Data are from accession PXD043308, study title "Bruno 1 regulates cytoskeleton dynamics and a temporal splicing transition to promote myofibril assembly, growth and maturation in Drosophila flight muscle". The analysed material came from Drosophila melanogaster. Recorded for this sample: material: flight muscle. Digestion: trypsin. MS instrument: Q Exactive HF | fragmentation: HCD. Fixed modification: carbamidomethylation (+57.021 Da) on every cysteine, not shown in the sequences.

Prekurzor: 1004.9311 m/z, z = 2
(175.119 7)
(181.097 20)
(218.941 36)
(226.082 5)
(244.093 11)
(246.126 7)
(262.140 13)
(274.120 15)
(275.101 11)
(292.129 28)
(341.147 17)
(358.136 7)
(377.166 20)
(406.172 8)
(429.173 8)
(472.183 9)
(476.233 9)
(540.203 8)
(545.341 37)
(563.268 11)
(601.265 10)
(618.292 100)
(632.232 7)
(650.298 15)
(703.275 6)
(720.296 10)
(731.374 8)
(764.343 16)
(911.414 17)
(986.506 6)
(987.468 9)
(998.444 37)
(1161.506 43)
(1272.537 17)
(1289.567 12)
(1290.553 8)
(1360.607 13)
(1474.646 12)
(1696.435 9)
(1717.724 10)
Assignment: YQNENAQYSFNSSVDDK
Certainty: 99%
Mods: none
Theoretical neutral mass: 2007.8446 Da
Precursor error: +1.5 ppm
Share of listed intensity explained: 55%
Bond coverage: 14 of 16
Protein: Cuticular protein 51A (Cpr51A, Q7JZW0)
Position in protein: 37-53
Organism: Drosophila melanogaster
Measured neutral mass: 2007.848 Da
Order not shown by the fragments: Y1-Q2, D16-K17
Marked peaks: int NE-H2O (226.08), int NE (244.09), y2 (262.14), b2-H2O (274.12), b2-NH3 (275.10), b2 (292.13), int NEN (358.14), y3 (377.17), b3 (406.17), int NENA (429.17), y4 (476.23), y5 (563.27), b5-NH3 (632.23), y6 (650.30), b6-NH3 (703.28), b6 (720.30), y7 (764.34), y8 (911.41), y9 (998.44), y10 (1161.51), y11-NH3 (1272.54), y11 (1289.57), y12 (1360.61), y13 (1474.65), y15 (1717.72)